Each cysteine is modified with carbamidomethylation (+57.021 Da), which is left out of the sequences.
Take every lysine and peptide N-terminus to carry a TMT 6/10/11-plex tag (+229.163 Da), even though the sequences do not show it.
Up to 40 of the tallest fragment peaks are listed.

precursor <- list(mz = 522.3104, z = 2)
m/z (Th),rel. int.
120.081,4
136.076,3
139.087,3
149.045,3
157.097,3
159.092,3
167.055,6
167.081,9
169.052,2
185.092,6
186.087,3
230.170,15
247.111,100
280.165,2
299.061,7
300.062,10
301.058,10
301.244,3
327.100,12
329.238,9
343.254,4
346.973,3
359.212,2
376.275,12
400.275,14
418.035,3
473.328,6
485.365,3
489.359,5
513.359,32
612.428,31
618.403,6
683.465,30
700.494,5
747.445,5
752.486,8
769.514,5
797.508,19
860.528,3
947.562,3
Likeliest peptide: VALVANPM
Chance of being right: 0.98
Elemental formula: C44[13C]4H83N10[15N]O12S
Calculated monoisotopic mass: 1042.6048 Da
Precursor error: +1.4 ppm
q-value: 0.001
Source protein: 2Fe-2S iron-sulfur cluster binding domain-containing protein (E8L03_11880, A0ABX6NH41)
Measured neutral mass: 1042.606 Da
Specificity: one end was not made by the enzyme
Ion assignments:
y2+	247.111
b3+	513.359
b4+	612.428
b5+	683.465
b6+	797.508
tag ion	230.170
b2+	400.275
b1+	329.238
a6+	769.514
internal AN	186.087
a1+	301.244
a3+	485.365

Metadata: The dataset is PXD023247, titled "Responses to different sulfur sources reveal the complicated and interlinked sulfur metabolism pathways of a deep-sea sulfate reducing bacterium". Species sampled: Oceanidesulfovibrio marinus. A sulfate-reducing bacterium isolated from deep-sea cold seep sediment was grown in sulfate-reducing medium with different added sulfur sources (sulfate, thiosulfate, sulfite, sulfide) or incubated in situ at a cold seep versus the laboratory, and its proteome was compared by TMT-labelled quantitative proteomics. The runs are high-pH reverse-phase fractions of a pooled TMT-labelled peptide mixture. Conditions of this sample: run type: fraction series; strain: CS1; material: cells. Digestion protease: trypsin. Fragment spectra were generated by HCD and measured on Q Exactive Plus.